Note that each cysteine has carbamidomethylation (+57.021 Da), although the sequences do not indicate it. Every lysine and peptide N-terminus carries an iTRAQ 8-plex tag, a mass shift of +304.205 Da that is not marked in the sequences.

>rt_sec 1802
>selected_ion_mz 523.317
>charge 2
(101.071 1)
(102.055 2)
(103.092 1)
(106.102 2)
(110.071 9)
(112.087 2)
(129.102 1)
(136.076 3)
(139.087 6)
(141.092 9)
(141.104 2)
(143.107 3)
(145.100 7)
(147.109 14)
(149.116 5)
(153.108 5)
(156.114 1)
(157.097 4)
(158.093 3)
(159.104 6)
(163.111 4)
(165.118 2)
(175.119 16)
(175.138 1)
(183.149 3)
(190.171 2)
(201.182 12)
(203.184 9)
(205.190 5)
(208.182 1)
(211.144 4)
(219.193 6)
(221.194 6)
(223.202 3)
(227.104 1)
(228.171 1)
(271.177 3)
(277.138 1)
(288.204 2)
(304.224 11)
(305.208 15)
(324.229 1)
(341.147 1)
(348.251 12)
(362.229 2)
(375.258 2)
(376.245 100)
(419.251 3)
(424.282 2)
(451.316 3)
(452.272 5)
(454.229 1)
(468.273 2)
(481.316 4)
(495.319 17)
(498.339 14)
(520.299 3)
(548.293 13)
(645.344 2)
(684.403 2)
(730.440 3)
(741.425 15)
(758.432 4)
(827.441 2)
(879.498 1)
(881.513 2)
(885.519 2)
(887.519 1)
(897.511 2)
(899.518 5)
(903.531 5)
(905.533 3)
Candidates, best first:
1. GGEPLLR (50%)
2. GGEPLIR (50%)
Observed mass: 1044.619 Da
Assigned peaks (first sequence): 102.055 [Imm-E]; 112.087 [Imm-R-NH3]; 158.093 [y1-NH3]; 175.119 [y1]; 271.177 [y2-NH3]; 288.204 [y2]; 362.229 [b1]; 419.251 [b2]; 481.316 [y4-NH3]; 498.339 [y4]; 520.299 [a3]; 548.293 [b3]; 645.344 [b4]; 684.403 [y6]; 730.440 [a5]; 758.432 [b5]

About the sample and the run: The biological material was derived from Capra hircus. Sample conditions: strain: Anhui white goat; material: ovary; itraq mix: prepubertal and pubertal ovaries. Cleaved with trypsin. Instrument for these spectra: Q Exactive HF.